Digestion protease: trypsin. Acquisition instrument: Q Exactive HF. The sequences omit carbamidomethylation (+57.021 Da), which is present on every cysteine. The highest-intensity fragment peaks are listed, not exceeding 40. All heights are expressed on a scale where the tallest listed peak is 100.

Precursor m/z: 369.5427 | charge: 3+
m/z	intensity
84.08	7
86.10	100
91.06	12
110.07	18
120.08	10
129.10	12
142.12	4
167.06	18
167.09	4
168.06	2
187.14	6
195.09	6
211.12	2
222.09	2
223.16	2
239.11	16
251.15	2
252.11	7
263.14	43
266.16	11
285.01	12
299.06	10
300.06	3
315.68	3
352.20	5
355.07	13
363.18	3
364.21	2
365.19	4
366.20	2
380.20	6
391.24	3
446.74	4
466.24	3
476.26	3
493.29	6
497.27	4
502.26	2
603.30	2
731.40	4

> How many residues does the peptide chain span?
It has 9 residues.

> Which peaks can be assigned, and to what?
263.14 (y2 +PF); 391.24 (y3 +K); 446.74 (y7++); 497.27 (y8++ +T); 352.20 (b3 +ITH); 187.14 (a2); 211.12 (int. TH-CO); 223.16 (int. HL-CO); 239.11 (int. TH); 251.15 (int. HL); 252.11 (int. NH); 266.16 (int. HK); 365.19 (int. HLN); 380.20 (int. NHK); 466.24 (int. THLN); 493.29 (int. LNHK); 502.26 (int. HLNH); 84.08 (K-NH3 immonium); 86.10 (L/I immonium); 110.07 (H immonium); 120.08 (F immonium)

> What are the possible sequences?
ITHLNHKPF (98%)